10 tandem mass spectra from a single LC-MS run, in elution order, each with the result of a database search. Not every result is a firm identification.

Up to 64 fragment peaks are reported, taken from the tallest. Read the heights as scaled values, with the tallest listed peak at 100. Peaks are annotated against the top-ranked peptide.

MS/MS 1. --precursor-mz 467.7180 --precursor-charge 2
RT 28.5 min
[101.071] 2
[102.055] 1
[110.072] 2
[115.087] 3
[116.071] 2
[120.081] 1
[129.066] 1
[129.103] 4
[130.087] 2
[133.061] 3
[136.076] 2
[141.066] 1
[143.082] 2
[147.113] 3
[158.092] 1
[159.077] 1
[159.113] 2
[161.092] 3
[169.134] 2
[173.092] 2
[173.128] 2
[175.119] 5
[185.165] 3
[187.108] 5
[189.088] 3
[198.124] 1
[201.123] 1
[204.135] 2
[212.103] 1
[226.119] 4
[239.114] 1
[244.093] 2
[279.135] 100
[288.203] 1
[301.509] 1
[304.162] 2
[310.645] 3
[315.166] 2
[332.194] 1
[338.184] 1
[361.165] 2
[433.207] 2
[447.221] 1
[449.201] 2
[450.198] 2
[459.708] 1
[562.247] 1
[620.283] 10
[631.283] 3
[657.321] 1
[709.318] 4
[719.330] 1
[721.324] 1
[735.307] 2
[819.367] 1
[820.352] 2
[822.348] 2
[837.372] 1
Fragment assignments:
mz,ion
147.113,y_1
204.135,y_2
332.194,y_3
447.221,y_4
562.247,y_5
709.318,y_6
837.372,y_7
226.119,b_2
129.103,y_1-H2O
130.087,y_1-NH3
187.108,y_2-NH3
315.166,y_3-NH3
819.367,y_7-H2O
820.352,y_7-NH3
198.124,a_2
101.071,Imm-Q
120.081,Imm-F
Best hit: PQFDDQGK
Match confidence: 90%
Mass error: +2.4 ppm

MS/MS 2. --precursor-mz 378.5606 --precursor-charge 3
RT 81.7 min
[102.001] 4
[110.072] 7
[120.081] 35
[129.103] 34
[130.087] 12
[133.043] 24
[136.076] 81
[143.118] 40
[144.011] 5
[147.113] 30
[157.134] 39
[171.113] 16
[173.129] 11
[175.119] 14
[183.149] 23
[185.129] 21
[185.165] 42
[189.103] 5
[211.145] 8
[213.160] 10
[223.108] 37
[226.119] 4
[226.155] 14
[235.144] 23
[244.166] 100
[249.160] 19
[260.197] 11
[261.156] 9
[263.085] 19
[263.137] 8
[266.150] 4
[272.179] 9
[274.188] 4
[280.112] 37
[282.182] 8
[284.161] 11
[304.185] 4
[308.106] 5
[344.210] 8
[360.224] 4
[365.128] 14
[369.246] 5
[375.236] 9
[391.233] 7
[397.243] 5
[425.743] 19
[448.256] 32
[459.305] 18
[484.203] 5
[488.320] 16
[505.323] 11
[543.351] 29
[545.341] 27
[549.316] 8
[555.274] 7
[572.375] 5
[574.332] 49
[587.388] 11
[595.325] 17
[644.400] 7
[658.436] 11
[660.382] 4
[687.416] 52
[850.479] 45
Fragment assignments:
mz,ion
175.119,y_1
274.188,y_2
459.305,y_3
574.332,y_4
687.416,y_5
344.210,y_5++
850.479,y_6
425.743,y_6++
185.129,b_2
157.134,a_2
136.076,Imm-Y
Best hit: LAVYIDK(cam)VR
Match confidence: 75%
Lower-ranked matches: other (prob. 25%)

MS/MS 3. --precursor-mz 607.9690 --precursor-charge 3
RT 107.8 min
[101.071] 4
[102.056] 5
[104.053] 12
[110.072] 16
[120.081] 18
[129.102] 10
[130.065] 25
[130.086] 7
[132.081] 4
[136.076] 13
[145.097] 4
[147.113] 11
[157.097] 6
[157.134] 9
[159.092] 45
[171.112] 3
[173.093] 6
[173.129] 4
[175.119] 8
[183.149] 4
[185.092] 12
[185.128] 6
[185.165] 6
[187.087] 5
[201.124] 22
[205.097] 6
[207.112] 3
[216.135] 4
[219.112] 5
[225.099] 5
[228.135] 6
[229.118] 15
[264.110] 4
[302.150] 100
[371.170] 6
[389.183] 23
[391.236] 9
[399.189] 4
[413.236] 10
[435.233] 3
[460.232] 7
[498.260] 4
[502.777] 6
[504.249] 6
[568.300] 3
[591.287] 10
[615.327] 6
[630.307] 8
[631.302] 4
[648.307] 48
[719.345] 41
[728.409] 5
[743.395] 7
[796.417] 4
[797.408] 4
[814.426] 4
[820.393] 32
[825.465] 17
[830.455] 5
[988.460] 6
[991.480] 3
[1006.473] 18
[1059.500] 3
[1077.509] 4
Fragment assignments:
mz,ion
175.119,y_1
504.249,y_4
591.287,y_5
648.307,y_6
719.345,y_7
820.393,y_8
1006.473,y_9
1077.509,y_10
229.118,b_2
630.307,b_6
743.395,b_7
814.426,b_8
988.460,y_9-H2O
1059.500,y_10-H2O
399.189,b_4-H2O
498.260,b_5-H2O
796.417,b_8-H2O
797.408,b_8-NH3
201.124,a_2
145.097,internal TA-CO
157.134,internal LA-CO
173.093,internal TA
185.128,internal LA
228.135,internal NL
102.056,Imm-E
159.092,Imm-W
Best hit: VETSVNLAWTAGSNNTR isolated at M+2
Match confidence: 99%
Source protein: Non-selective voltage-gated ion channel VDAC3 (VDAC3, A0A8V0Z4P3)

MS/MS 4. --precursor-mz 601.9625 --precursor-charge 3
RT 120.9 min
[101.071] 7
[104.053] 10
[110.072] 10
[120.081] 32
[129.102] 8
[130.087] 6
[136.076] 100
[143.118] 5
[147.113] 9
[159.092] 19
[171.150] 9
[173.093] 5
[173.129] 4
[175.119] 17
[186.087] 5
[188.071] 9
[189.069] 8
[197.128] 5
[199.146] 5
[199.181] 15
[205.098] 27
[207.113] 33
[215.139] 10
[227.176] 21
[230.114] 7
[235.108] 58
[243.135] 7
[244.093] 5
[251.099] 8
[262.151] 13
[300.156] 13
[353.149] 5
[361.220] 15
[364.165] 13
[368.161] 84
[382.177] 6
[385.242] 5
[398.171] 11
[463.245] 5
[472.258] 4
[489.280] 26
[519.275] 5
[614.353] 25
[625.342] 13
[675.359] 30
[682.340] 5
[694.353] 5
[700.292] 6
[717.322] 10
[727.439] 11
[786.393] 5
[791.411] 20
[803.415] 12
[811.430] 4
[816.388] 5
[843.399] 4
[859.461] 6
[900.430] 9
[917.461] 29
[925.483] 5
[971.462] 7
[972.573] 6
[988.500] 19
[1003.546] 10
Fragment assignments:
mz,ion
175.119,y_1
262.151,y_2
361.220,y_3
489.280,y_4
675.359,y_5
803.415,y_6
917.461,y_7
988.500,y_8
189.069,b_2
717.322,b_7
816.388,b_8
472.258,y_4-NH3
786.393,y_6-NH3
900.430,y_7-NH3
971.462,y_8-NH3
700.292,b_7-NH3
101.071,Imm-Q
104.053,Imm-M
159.092,Imm-W
Best hit: MGITAENVANQWQVSR
Match confidence: 99%
Mass error: -4.3 ppm

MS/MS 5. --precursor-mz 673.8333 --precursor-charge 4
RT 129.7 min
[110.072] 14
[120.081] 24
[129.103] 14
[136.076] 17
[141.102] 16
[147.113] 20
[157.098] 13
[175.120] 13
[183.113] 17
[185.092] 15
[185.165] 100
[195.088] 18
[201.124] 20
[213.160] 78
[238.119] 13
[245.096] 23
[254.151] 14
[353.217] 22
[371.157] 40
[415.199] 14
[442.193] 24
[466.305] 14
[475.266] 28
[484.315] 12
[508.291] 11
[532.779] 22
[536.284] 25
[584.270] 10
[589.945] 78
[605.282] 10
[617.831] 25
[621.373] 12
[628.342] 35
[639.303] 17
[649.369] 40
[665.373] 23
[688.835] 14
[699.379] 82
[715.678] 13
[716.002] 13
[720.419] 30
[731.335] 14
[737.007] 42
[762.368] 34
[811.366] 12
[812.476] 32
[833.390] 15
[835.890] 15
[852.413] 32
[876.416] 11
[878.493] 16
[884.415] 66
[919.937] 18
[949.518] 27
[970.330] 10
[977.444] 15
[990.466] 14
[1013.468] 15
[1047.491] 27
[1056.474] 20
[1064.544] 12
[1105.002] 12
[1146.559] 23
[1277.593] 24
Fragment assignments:
mz,ion
147.113,y_1
876.416,y_6
990.466,y_7
1146.559,y_9
1277.593,y_10
639.303,y_10++
688.835,y_11++
762.368,y_12++
835.890,y_13++
884.415,y_14++
589.945,y_14+++
919.937,y_15++
977.444,y_16++
1056.474,y_18++
1105.002,y_19++
737.007,y_19+++
213.160,b_2
484.315,b_5
129.103,y_1-H2O
852.413,y_14-CH4SO++
1047.491,y_18-H2O++
466.305,b_5-H2O
185.165,a_2
157.098,internal GV
183.113,internal IS-H2O
185.092,internal PS
201.124,internal IS
245.096,internal PM(ox)
371.157,internal PSAD
442.193,internal PSADA
110.072,Imm-H
120.081,Imm-F
136.076,Imm-Y
Best hit: VIISAPSADAPM(ox)FVMGVNHEK(cam)YDK
Match confidence: 45%
Lower-ranked matches: VIISAPSADAPM(ox)FVMGVNH(cam)EKYDK (prob. 20%); VIISAPSADAPM(ox)FVMGVNHE(cam)KYDK (prob. 5%); other (prob. 30%)
The peaks do not settle the modification site.

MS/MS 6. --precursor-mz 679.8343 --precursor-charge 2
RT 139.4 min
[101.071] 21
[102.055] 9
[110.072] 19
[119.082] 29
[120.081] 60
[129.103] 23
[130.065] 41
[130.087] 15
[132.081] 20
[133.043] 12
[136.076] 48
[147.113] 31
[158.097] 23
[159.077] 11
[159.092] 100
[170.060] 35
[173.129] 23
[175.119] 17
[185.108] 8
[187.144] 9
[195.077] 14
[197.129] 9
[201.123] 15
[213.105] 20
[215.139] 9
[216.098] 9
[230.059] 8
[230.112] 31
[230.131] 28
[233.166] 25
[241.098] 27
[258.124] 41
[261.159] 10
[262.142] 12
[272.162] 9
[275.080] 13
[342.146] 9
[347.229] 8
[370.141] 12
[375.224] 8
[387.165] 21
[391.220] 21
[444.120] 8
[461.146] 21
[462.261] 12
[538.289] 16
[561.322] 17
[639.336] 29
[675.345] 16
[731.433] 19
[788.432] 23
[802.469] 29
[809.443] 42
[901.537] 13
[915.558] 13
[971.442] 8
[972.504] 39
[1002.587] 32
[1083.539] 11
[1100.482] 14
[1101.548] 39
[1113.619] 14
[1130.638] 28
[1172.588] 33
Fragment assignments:
mz,ion
147.113,y_1
391.220,y_3
538.289,y_4
639.336,y_5
809.443,y_7
972.504,y_8
1101.548,y_9
1172.588,y_10
258.124,b_2
387.165,b_3
129.103,y_1-H2O
130.087,y_1-NH3
272.162,y_2-H2O
1083.539,y_9-H2O
230.131,a_2
187.144,internal LT-CO
197.129,internal LT-H2O
215.139,internal LT
102.055,Imm-E
120.081,Imm-F
136.076,Imm-Y
159.092,Imm-W
Best hit: WAEYGLTFTE(me)K
Match confidence: 90%
Mass error: -1.0 ppm

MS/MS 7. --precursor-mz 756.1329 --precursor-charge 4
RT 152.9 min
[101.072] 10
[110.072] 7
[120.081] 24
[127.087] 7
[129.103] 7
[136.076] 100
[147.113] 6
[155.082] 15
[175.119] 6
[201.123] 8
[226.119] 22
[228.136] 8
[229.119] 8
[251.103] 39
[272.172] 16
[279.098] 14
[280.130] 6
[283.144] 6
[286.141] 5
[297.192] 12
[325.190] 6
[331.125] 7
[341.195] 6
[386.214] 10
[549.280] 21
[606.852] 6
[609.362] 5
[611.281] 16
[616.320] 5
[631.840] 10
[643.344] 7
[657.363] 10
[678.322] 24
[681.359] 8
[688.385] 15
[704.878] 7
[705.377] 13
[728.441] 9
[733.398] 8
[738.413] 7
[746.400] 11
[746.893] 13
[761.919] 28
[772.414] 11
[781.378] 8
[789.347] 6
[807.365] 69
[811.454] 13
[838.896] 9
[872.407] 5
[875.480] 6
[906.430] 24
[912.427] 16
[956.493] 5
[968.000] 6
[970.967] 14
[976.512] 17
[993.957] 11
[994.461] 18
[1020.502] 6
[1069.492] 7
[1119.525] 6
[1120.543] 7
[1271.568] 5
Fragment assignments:
mz,ion
175.119,y_1
272.172,y_2
386.214,y_3
549.280,y_4
678.322,y_5
807.365,y_6
906.430,y_7
1069.492,y_8
1271.568,y_10
681.359,b_6
631.840,b_11++
688.385,b_12++
761.919,b_13++
811.454,b_14++
875.480,b_15++
976.512,b_17++
789.347,y_6-H2O
968.000,b_17-NH3++
201.123,internal DL-CO
228.136,internal NI
229.119,internal DL
251.103,internal DY-CO
279.098,internal DY
331.125,internal QSD
101.072,Imm-Q
110.072,Imm-H
120.081,Imm-F
136.076,Imm-Y
Best hit: LTHTDLKPENILFVQSDYVEEYNPR isolated at M+1
Match confidence: 99%
Source protein: dual-specificity kinase (CLK1, A0A8V1A7H8)

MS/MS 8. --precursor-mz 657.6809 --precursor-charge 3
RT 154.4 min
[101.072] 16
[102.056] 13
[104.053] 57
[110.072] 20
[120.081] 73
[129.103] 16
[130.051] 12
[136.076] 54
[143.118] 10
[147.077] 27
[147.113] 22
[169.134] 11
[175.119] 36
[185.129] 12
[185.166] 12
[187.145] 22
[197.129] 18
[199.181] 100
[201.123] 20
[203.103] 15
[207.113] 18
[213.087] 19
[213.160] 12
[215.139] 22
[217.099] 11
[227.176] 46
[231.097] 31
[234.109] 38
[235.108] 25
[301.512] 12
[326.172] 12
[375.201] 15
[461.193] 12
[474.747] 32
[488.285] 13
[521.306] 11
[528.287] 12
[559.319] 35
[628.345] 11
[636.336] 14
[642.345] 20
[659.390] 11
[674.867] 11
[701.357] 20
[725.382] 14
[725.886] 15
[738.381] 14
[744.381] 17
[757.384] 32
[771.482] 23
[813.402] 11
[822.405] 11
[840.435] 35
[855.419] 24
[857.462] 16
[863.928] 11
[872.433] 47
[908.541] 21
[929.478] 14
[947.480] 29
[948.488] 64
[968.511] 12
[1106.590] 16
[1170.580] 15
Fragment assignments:
mz,ion
175.119,y_1
375.201,y_3
488.285,y_4
559.319,y_5
771.482,y_7
908.541,y_8
528.287,y_9++
1170.580,y_10
642.345,y_11++
757.384,y_13++
872.433,y_15++
227.176,b_2
1106.590,y_10-CH4SO
813.402,y_14-NH3++
840.435,y_15-CH4SO++
863.928,y_15-NH3++
199.181,a_2
102.056,Imm-E
104.053,Imm-M
110.072,Imm-H
Best hit: ILTETEIDM(ox)HLVALAER isolated at M+1
Match confidence: 99%
Source protein: Proteasome subunit alpha type (PSMA6, F1NEQ6)

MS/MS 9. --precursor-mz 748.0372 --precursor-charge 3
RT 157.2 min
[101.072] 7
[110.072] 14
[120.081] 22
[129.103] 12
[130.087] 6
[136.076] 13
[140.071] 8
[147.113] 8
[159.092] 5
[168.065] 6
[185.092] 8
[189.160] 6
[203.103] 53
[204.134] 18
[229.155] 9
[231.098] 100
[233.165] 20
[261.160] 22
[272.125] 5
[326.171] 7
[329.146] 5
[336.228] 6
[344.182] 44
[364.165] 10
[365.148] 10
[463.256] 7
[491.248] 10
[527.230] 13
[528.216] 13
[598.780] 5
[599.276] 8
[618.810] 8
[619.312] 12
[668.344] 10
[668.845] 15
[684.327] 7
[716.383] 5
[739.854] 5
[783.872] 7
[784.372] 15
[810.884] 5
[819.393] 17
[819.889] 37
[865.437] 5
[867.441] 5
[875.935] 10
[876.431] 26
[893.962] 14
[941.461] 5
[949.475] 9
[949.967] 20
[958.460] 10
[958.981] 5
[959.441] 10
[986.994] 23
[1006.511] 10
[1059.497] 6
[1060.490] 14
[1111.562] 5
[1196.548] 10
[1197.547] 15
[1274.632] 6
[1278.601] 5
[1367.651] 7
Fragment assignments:
mz,ion
147.113,y_1
204.134,y_2
364.165,y_3
527.230,y_4
959.441,y_8
1060.490,y_9
1197.547,y_10
599.276,y_10++
1367.651,y_12
684.327,y_12++
784.372,y_14++
819.889,y_15++
876.431,y_16++
949.967,y_17++
1006.511,y_18++
231.098,b_2
344.182,b_3
491.248,b_4
129.103,y_1-H2O
130.087,y_1-NH3
739.854,y_13-H2O++
810.884,y_15-H2O++
867.441,y_16-H2O++
941.461,y_17-NH3++
326.171,b_3-H2O
203.103,a_2
463.256,a_4
233.165,internal LF-CO
261.160,internal LF
272.125,internal AAE
329.146,internal AAEG
110.072,Imm-H
120.081,Imm-F
136.076,Imm-Y
Best hit: TELFIAAEGIHTGQ(deam)FVYC(cam)GK
Match confidence: 85%
Lower-ranked matches: other (prob. 15%)
Mass error: +5.4 ppm

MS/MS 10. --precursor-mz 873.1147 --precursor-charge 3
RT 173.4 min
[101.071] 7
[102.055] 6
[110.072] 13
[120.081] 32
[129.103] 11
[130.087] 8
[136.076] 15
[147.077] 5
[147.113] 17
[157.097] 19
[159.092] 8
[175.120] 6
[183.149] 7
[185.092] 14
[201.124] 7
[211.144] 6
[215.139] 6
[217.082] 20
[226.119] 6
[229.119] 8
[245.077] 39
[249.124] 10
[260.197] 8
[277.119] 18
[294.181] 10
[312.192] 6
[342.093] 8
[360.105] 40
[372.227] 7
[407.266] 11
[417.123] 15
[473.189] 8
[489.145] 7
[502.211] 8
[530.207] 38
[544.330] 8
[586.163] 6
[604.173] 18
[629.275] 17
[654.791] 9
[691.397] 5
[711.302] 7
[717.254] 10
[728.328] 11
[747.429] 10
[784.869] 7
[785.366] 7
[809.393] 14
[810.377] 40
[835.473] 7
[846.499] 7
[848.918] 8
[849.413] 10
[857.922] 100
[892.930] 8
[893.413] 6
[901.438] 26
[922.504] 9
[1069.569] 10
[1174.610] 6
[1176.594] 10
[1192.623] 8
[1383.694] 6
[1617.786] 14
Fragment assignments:
mz,ion
147.113,y_1
260.197,y_2
835.473,y_7
922.504,y_8
1069.569,y_9
1383.694,y_12
711.302,b_6
810.377,b_7
129.103,y_1-H2O
130.087,y_1-NH3
101.071,Imm-Q
102.055,Imm-E
110.072,Imm-H
120.081,Imm-F
136.076,Imm-Y
Best hit: TH(cam)TQDAVPLTLGQEFSGYVQQIK
Match confidence: 20%
Lower-ranked matches: (cam)-THTQDAVPLTLGQEFSGYVQQIK (prob. 15%); other (prob. 65%)
The peaks do not settle the modification site.

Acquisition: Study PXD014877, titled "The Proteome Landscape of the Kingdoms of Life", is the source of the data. Conditions of this sample: organism: Gallus gallus; fraction: high-pH fraction 7. Enzymatic digestion was performed using trypsin. Spectra from Q Exactive, fragmentation method HCD.